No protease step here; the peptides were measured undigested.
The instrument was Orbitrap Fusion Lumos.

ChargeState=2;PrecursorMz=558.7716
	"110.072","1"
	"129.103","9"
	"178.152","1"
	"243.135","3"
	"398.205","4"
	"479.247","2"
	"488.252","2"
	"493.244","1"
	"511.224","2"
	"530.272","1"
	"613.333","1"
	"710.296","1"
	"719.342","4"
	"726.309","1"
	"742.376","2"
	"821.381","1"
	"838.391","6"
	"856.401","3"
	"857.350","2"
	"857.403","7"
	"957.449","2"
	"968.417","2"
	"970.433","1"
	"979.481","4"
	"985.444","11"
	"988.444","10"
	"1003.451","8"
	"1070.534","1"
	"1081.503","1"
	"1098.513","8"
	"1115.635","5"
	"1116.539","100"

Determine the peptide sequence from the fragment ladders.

Precursor record: m/z 558.7716 | charge 2+ | neutral mass 1115.529 Da.

We read the y series from the C-terminus, starting from water plus a proton (19.018):
y? 398.205: +379.187 = unidentified residues
y? 613.333: +215.128 = a gap that fits K + S (order open)
y? 742.376: +129.043 = E
y? 857.403: +115.027 = D
y? 988.444: +131.041 = M
From the final y ion to the whole peptide (MH+): 128.09 = K

Here is the b series, read from the N-terminus and starting from a proton (1.007):
b? 719.342: +718.335 = unidentified residues
b? 856.401: +137.059 = H
b? 985.444: +129.043 = E
Between the last b ion and the whole peptide (MH+ - H2O): 113.08 = L/I

The steps fix KMDE(215.128 Da)HEL, where a mass stands for residues that they leave open. Mass does not tell L from I, so L stands for either.

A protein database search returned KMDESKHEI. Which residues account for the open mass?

215.128 Da is SK, whose residues add up to 215.127.
Peptide mass: 1115.528 Da (calculated).

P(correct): 99%
Ion assignments:
ion	m/z
p	1116.54
b8	985.44
y8	988.44
y7	857.40
b7-H2O	838.39
b6	719.34
y3	398.21
b7	856.40
y2-H2O	243.14
a8	957.45
b8-NH3	968.42
y6	742.38
imm(H)	110.07
y8-H2O	970.43
y5	613.33